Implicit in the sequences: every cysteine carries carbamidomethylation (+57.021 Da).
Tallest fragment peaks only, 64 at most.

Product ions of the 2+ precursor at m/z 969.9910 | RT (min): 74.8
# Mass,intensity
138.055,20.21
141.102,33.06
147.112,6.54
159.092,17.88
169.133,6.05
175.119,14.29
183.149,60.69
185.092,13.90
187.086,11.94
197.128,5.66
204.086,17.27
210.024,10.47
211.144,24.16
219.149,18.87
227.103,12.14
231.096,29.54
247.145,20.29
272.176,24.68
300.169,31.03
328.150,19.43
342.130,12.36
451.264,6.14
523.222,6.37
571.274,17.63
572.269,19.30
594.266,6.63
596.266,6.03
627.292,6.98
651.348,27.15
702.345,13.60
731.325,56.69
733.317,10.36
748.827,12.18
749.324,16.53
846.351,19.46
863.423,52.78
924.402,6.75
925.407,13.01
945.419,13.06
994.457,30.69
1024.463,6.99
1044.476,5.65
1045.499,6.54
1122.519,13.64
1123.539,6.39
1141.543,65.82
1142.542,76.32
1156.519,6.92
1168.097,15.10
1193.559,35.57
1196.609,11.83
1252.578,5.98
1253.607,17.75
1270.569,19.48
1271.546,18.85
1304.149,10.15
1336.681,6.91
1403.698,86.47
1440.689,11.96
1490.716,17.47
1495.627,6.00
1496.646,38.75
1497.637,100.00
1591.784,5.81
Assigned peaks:
1403.698 y12
863.423 y7
1193.559 y10
994.457 y8
651.348 y5
247.145 b2
219.149 a2
1490.716 y13
175.119 y1
1122.519 y9
702.345 y12^2
451.264 y3
1591.784 y14
Interpretation: FVTTSPIAQMPDAEYIR (0.90)
Modifications: none
Calculated monoisotopic mass: 1937.9557 Da
Mass error: +6.1 ppm
Bond coverage: 11 of 16
Measured neutral mass: 1937.967 Da
Probably co-isolated: LWTNGPIADKLQQGLQPVVDHATCSR (3+), giving b2 300.169, y5 594.266, y6 731.325, y7 846.351, y8 945.419, y10 1141.543

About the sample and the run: Protein cleavage by trypsin. These spectra were measured on Q Exactive HF.